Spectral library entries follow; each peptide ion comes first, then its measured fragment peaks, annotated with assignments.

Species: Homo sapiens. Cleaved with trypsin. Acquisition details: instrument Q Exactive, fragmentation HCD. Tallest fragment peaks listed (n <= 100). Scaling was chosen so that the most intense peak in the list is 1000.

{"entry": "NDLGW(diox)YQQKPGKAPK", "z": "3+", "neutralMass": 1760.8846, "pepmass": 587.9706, "mass_to_charge": [101.07,102.06,110.07,120.08,129.10,130.09,136.08,143.04,146.06,147.11,157.06,157.13,167.04,174.05,175.12,181.10,184.07,185.06,201.12,202.05,202.08,212.07,213.05,216.10,223.16,226.16,229.12,230.08,239.10,239.15,240.13,244.17,251.15,257.12,257.16,260.20,276.10,280.13,281.11,283.18,284.12,292.13,298.14,299.69,303.87,308.12,309.11,315.20,326.13,336.20,343.16,354.14,354.21,364.21,389.18,420.18,439.16,452.70,456.19,482.78,491.29,500.32,553.28,553.62,564.32,567.22,568.96,572.83,579.36,597.37,662.34,673.35,681.86,695.28,701.37,701.86,710.37,718.37,725.46,751.33,755.86,757.90,758.40,766.91,820.91,824.43,829.42,835.51,836.50,853.52,903.45,964.56,981.58,1105.54,1144.64,1158.56,1176.58,1271.65,1289.66,1414.67], "intensity": [58,53,199,26,721,107,139,59,25,297,45,24,62,190,133,42,248,116,153,51,348,40,80,41,93,170,40,654,45,54,91,637,110,35,45,138,161,25,75,70,58,59,39,58,74,26,50,213,61,43,209,26,167,52,88,52,67,55,26,57,25,43,24,46,26,48,43,218,48,625,46,112,110,52,84,114,1000,43,221,55,52,26,75,468,26,115,133,40,53,102,41,55,94,46,62,68,125,44,56,24], "label": ["immonium Q","","","","y_1-H2O","y_1-NH3","immonium Y","","","y_1","","","","","","","","","internal-DL-CO","","a_2","b_2-H2O","b_2-NH3","","","y_2-H2O","internal-DL","b_2","","","","y_2","","internal-QQ","internal-QK","","internal-GW(diox)","","","internal-KPG","","internal-YQ","","","","","","y_3","b_3-NH3","","b_3","","internal-QKP","","internal-LGW(diox)","internal-YQQ","internal-GW(diox)Y","","","y_9-NH3++","y_9++","y_5","","","y_10-NH3++","internal-GW(diox)YQ","","y_10++","","y_6","","y_11-NH3++","y_11++","","","y_12-NH3++","y_12++","","y_7","","","","y_13-NH3++","y_13++","","y_14++","","","y_8-NH3","y_8","","y_9-NH3","y_9","","y_10","","","","",""]}
Confidence: 90%

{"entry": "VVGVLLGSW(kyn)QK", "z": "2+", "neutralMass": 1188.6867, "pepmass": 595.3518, "mass_to_charge": [101.07,102.06,110.07,112.11,120.08,129.10,130.09,136.08,147.11,157.10,157.13,171.11,171.15,174.05,175.12,183.19,185.13,185.16,187.11,197.13,199.14,199.18,204.13,211.18,213.12,213.16,227.18,239.18,244.17,256.17,258.14,270.18,275.17,296.20,312.15,317.22,327.24,341.19,341.26,355.23,369.25,383.26,410.24,411.22,428.25,430.21,432.73,440.26,448.22,454.34,465.24,468.32,481.25,482.33,510.29,514.25,527.32,530.27,546.80,552.28,567.36,569.30,591.29,609.30,613.32,617.36,626.39,645.29,652.33,660.84,682.39,704.37,705.36,709.84,713.42,716.43,722.38,738.36,750.37,751.36,760.36,767.39,781.46,800.34,807.40,817.45,818.45,835.47,864.45,868.41,876.46,896.48,934.53,935.50,953.50,961.50,973.54,989.54,991.56,1090.63], "intensity": [37,59,181,393,333,326,99,154,160,66,141,38,1000,47,89,60,42,50,35,45,450,64,86,829,39,52,75,219,142,545,101,147,99,40,64,71,212,235,48,91,130,80,48,155,131,41,111,79,130,34,79,37,520,49,63,42,87,37,69,109,45,106,39,517,44,63,38,116,39,34,180,36,35,217,67,56,441,34,110,64,98,42,127,37,43,50,42,550,191,41,93,88,40,44,877,193,61,51,738,54], "label": ["immonium Q","","","","","y_1-H2O","y_1-NH3","","y_1","","","","a_2","","","","","","","","b_2","","","","","","","","","b_3","y_2-NH3","internal-GVL","y_2","","","","a_4","","","b_4","internal-VGVL","internal-GVLL","","","","","","","y_3-NH3","","y_3","b_5","","","","","","","","y_4","","","y_5-H2O","y_5","","","","","","","","y_6-H2O","y_6-NH3","","","","y_6","","","","","","","","","y_7-H2O","y_7-NH3","y_7","","","","","y_8","","","","y_9-H2O","","y_9","y_10"]}
Confidence: 90%

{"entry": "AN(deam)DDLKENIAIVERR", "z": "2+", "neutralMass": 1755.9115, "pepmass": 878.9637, "mass_to_charge": [110.07,112.09,120.08,129.10,147.11,157.11,175.12,218.06,219.67,219.73,219.81,219.86,219.87,226.12,240.13,249.12,272.17,277.12,313.21,331.22,346.09,387.15,399.11,414.18,417.12,441.27,460.26,471.29,485.79,501.27,502.21,530.21,542.30,559.33,596.35,599.86,603.30,605.85,614.36,655.39,658.30,662.39,670.90,710.39,719.91,726.43,728.42,743.45,769.33,776.93,777.42,785.93,787.35,791.90,793.71,794.05,800.91,801.41,815.39,825.42,834.93,839.45,840.44,848.96,849.94,857.95,861.45,861.94,868.07,869.96,870.45,873.40,873.74,874.07,901.39,904.49,940.45,953.55,970.58,1001.54,1014.47,1068.54,1082.59,1097.43,1098.43,1099.43,1099.62,1190.56,1198.59,1205.60,1210.69,1211.52,1212.52,1227.71,1255.69,1256.69,1426.70,1431.63,1582.81,1600.82], "intensity": [79,77,62,196,43,40,522,54,36,56,64,54,49,41,45,37,38,37,55,354,54,49,42,52,117,44,38,110,56,158,103,91,61,61,72,380,55,63,154,42,35,95,1000,183,79,110,885,98,74,42,136,903,121,34,34,39,45,68,129,51,40,38,41,61,39,41,61,75,53,375,885,61,161,150,55,45,133,114,140,97,82,96,163,44,61,85,91,34,41,84,68,40,80,34,57,89,109,55,143,85], "label": ["","immonium R-NH3","","","","y_1-H2O","y_1","","","","","","","","","","","","y_2-H2O","y_2","internal-N(deam)DD","","b_4-H2O","","b_4","","y_3","","y_8++","","a_5","b_5","y_4-NH3","y_4","","","","y_10-NH3++","y_10++","y_5-NH3","b_6","y_11-NH3++","y_11++","","y_12-NH3++","y_6-NH3","y_12++","y_6","b_7-H2O","y_13-H2O++","y_13-NH3++","y_13++","b_7","b_14++","","","","","","","y_14-NH3++","","","","","","","","","parent-H2O++","parent-NH3++","","","","b_8","","","y_8-NH3","y_8","","b_9","","y_9-NH3","","","","y_9","","b_11","","y_10-NH3","","","y_10","","","b_13","","b_14",""]}
Confidence: 99%

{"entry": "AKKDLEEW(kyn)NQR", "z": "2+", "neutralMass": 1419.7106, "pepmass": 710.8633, "mass_to_charge": [101.11,102.06,110.07,112.09,113.07,117.52,121.50,129.10,129.11,147.11,155.12,158.09,166.72,169.10,175.12,183.06,183.11,186.12,199.11,200.14,201.12,208.91,208.93,208.94,222.16,226.12,227.10,238.15,240.13,241.12,244.13,257.20,258.14,259.09,303.18,303.88,328.23,357.21,394.17,405.21,417.22,438.26,443.26,446.29,486.26,492.24,554.24,556.34,557.26,590.26,591.31,602.29,602.78,607.29,610.31,611.30,615.30,659.79,672.34,675.34,678.30,681.34,685.38,686.33,692.40,693.34,701.29,701.86,702.35,706.33,736.34,764.33,774.99,780.33,780.67,781.00,787.68,788.01,788.34,805.34,835.37,851.35,851.69,858.37,865.38,869.37,875.50,886.37,886.87,930.74,952.52,978.46,1003.40,1023.55,1076.47,1093.49,1204.56,1221.59], "intensity": [23,56,170,15,14,12,18,1000,21,53,16,17,11,15,156,29,29,15,12,126,17,21,27,15,16,27,16,16,25,18,30,24,11,13,16,25,18,27,15,25,30,23,70,18,16,138,23,49,14,22,73,18,68,81,16,426,25,14,18,123,13,223,16,46,17,23,15,89,96,15,194,22,15,74,108,95,29,31,75,16,16,27,26,18,284,24,29,17,22,16,50,308,48,18,19,600,16,304], "label": ["immonium K","immonium E","","immonium R-NH3","","","","","","","","y_1-NH3","","","y_1","","b_2-NH3","","","b_2","","","","","","","","","","","internal-KD","internal-KK","","internal-EE","y_2","","b_3","internal-KDL","","","y_3","","b_4","","internal-KDLE","","","b_5","","y_4-NH3","","y_9-H2O++","y_9-NH3++","y_4","","y_9++","b_10-NH3++","","","y_10++","","","b_6","","","","","parent-H2O++","parent-NH3++","","y_5","","","","","","","","","","","","","","y_6","","","","","","","y_7","","","y_8-NH3","y_8","y_9-NH3","y_9"]}
Confidence: 90%